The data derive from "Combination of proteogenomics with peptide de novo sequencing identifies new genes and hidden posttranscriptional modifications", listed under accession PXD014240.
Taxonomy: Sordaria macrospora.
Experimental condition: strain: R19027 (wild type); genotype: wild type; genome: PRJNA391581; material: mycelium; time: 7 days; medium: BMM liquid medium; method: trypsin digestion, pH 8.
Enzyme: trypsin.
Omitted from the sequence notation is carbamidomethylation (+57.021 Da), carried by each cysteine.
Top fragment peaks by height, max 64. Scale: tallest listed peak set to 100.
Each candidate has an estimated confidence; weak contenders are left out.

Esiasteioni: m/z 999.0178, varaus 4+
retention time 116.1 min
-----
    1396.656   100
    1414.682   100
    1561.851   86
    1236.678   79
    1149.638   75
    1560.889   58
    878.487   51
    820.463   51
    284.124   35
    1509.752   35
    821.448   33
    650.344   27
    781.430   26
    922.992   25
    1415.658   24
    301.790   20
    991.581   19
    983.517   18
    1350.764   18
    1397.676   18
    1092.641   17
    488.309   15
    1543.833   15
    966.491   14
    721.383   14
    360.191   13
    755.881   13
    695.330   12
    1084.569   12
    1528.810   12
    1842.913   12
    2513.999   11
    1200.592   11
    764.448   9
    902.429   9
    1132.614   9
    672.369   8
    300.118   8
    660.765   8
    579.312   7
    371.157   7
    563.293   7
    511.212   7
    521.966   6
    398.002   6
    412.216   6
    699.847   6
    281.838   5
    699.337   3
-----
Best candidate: SPSPPLAAVYTDNTLYTISASPDAPNLSGTINYLDLLK (prob. 0.90)
Mods: none
Molecular formula: C180H282N42O60
Calculated mass: 3992.0306 Da
Precursor error: +2.9 ppm
Intensity explained: 67%
Protein match: Uncharacterized protein (SMACR_06385, A0A8S8ZIQ0)
Protein's organism: Sordaria macrospora
Residues whose order the peaks leave open: S1-L6, D12-T14, L15-A24, P25-L27, Y33-L34, D35-K38
Ion assignments:
- 284.12: PDA internal
- 300.12: SPD internal
- 371.16: ASPD internal
- 412.22: PNLS internal
- 488.31: y4
- 579.31: b6
- 650.34: b7
- 721.38: b8
- 764.45: y6
- 820.46: b9
- 878.49: y7
- 983.52: b10
- 991.58: y8
- 1084.57: b11
- 1092.64: y9
- 1132.61: y10-NH3
- 1149.64: y10
- 1236.68: y11
- 1396.66: b14-H2O
- 1397.68: b14-NH3
- 1414.68: b14
- 1509.75: b15-H2O
- 1543.83: y14-NH3
- 1560.89: y14